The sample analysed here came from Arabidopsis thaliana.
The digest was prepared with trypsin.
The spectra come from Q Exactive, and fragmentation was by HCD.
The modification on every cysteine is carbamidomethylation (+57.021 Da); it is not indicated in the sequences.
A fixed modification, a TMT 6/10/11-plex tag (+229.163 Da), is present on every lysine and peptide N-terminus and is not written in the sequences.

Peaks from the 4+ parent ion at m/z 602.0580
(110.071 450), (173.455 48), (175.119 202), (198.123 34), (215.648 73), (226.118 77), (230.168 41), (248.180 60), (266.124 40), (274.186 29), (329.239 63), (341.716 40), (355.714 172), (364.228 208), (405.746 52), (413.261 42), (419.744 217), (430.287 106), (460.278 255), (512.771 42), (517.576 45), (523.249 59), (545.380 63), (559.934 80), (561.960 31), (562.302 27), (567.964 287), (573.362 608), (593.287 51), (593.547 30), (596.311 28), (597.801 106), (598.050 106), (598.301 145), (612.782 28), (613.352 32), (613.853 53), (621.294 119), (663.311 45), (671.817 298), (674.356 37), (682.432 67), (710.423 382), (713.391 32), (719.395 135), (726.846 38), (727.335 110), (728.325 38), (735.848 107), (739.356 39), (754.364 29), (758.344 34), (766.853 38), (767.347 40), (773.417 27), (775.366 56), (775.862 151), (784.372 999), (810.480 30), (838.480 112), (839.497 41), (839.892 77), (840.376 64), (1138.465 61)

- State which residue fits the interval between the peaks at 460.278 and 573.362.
  Gap of 113.084 observed, consistent with residue mass 113.084 for leucine or isoleucine (L/I).

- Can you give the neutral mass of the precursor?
  In daltons, 2404.203, from (m/z − 1.00728) × 4.

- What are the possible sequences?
  1. VMIHQPQTGCGGHVEDVRR	very strong, 99%

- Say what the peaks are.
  {"imm. H": 110.071, "y1": 175.119, "internal QP-CO": 198.123, "y3++": 215.648, "internal QP": 226.118, "intact tag": 230.168, "internal HQ": 266.124, "b1": 329.239, "b4++": 355.714, "y3-NH3": 413.261, "b5++": 419.744, "y3": 430.287, "b2": 460.278, "y9++": 512.771, "y14+++": 523.249, "b3": 573.362, "parent-NH3++++": 597.801, "parent-NH3++++ M+1": 598.050, "parent-NH3++++ M+2": 598.301, "y11-NH3++": 612.782, "y11++": 621.294, "y12-NH3++": 663.311, "y12++": 671.817, "y5": 674.356, "b4": 710.423, "y13-H2O++": 726.846, "y13-NH3++": 727.335, "y13++": 735.848, "y14-H2O++": 775.366, "y14-NH3++": 775.862, "y14++": 784.372, "a5": 810.480, "b5": 838.480, "y15-NH3++": 839.892}

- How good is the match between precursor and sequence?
  Using the theoretical m/z of 602.0587, one obtains an error of -1.1 ppm.

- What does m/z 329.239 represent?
  Peak m/z 329.239 -> b1: the first residue (V), charge 1+.

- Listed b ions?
  b1, b2, b3, b4 and b5.